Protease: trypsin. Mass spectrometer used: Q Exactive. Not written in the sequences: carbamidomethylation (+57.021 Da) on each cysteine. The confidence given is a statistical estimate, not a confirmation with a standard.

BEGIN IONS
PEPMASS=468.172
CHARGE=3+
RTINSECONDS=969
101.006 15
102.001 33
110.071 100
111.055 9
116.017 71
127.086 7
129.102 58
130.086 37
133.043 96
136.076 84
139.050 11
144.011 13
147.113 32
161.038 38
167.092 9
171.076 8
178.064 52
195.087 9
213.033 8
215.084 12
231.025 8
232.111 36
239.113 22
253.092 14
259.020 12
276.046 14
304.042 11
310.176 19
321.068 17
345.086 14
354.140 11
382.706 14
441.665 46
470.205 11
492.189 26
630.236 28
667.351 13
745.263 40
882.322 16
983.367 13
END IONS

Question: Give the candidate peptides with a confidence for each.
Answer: CCVTHDCCYK
Confidence: firm

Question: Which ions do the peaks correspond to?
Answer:
147.11  y1
310.18  y2
470.21  y3
630.24  y4
745.26  y5
882.32  y6
441.67  y6^2
983.37  y7
492.19  y7^2
321.07  b2
129.10  y1-18
130.09  y1-17
133.04  a1
239.11  int(TH)
253.09  int(HD)
354.14  int(THD)
110.07  imm(H)
136.08  imm(Y)